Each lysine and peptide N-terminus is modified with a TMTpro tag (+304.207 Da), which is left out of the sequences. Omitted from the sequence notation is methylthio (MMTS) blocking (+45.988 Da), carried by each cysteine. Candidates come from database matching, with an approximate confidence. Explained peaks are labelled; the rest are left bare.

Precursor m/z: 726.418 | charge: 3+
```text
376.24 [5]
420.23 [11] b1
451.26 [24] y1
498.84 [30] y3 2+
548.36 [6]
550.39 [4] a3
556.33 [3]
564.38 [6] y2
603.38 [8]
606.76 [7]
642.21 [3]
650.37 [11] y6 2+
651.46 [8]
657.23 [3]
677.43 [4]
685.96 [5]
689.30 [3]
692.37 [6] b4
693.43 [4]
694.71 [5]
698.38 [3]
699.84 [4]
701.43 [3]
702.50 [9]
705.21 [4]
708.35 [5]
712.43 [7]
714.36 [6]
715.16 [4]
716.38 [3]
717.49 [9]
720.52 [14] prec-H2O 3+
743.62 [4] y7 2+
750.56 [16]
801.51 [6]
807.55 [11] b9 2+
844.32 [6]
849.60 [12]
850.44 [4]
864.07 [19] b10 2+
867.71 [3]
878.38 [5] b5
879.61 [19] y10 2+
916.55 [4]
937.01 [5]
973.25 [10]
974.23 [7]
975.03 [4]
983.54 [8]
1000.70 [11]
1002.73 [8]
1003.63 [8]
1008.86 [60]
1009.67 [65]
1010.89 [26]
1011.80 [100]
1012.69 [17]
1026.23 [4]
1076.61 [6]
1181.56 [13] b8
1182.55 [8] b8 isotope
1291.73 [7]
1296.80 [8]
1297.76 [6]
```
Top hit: DASNWSTDKLK - firm
Mods: only the fixed ones; Elemental formula: C78[13C]21H160N18[15N]6O29; Share of listed intensity explained: 26%; Cleavages seen: 6 of 10; Protein's organism: Homo sapiens; Neutral mass: 2176.232 Da; Order taken from the database: A2-N4, S6-D8

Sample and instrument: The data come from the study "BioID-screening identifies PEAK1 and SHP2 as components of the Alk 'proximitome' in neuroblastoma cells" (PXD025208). The analysed material came from Homo sapiens. Experimental condition: strain: neuroblastoma cell line expressing inducible ALK-BirA*; material: cells; extract: streptavidin pull-down of biotinylated proteins. The protein sample was treated with trypsin for digestion. Run on Orbitrap Fusion Lumos, fragmented with CID. The fragment scans are low resolution (about ±0.5 m/z).